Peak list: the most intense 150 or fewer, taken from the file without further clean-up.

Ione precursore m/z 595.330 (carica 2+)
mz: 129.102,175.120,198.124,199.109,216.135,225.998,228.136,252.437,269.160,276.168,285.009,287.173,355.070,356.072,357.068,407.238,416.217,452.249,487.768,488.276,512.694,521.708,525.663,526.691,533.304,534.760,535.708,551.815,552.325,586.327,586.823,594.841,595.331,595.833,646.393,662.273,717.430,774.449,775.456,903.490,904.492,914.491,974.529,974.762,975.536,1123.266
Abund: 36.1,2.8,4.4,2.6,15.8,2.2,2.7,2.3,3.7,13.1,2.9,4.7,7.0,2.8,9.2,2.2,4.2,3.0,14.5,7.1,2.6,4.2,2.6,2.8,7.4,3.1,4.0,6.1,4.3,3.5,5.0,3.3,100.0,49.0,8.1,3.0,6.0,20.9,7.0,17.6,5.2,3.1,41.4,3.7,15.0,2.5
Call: SKAEGALKETR (0.99)
Mods: none | Calculated monoisotopic mass: 1188.6463 Da | Matched intensity: 77% | Bonds covered: 9 of 10 | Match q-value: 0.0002 | Neutral mass: 1188.645 Da
Peak annotations: prec++ (595.331); prec++ iso1 (595.833); y9 (974.529); y7 (774.449); y8 (903.490); b2 (216.135); y9 iso1 (975.536); y9++ (487.768); y2 (276.168); y5 (646.393); y4 (533.304); y7 iso1 (775.456); y10++ (551.815); y6 (717.430); y8 iso1 (904.492); prec-NH3++ (586.823); b3 (287.173); b2-H2O (198.124); b4 (416.217); b3-H2O (269.160); prec-H2O++ (586.327); b9 (914.491); y8++ (452.249); y1 (175.120); b2-NH3 (199.109)

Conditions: Enzyme used for proteolysis: trypsin. Acquisition: HCD on LTQ Orbitrap Elite.